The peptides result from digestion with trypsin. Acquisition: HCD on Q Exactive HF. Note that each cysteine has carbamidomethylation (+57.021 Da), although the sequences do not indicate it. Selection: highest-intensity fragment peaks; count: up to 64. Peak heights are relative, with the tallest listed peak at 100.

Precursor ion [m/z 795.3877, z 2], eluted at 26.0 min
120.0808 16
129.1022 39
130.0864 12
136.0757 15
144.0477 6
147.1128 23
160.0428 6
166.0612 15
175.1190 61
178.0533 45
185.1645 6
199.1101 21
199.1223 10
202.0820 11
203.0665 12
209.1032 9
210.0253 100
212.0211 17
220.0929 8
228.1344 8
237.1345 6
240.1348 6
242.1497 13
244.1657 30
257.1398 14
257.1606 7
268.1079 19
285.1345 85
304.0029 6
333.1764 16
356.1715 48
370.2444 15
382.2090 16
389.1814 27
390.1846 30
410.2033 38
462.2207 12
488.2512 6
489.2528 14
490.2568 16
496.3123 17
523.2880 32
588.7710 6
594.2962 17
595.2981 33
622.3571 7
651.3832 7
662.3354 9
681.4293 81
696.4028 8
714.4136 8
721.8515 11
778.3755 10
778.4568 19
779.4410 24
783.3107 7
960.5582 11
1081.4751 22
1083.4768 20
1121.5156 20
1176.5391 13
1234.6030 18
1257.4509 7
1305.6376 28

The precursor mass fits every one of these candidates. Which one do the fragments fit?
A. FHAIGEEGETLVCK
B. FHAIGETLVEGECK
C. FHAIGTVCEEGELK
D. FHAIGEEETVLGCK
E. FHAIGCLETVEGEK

It is E, FHAIGCLETVEGEK. b and y ions matched to peaks: 7 for A, 7 for B, 7 for C, 7 for D and 10 for E.

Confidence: near certain
Annotated peaks:
m/z 120.0808: Imm-F
m/z 129.1022: y1-H2O
m/z 130.0864: y1-NH3
m/z 147.1128: y1
m/z 242.1497: int AIG
m/z 257.1398: a2
m/z 285.1345: b2
m/z 333.1764: y3
m/z 356.1715: b3
m/z 462.2207: y4
m/z 662.3354: y6
m/z 721.8515: y13++
m/z 1121.5156: y10
m/z 1234.6030: y11
m/z 1305.6376: y12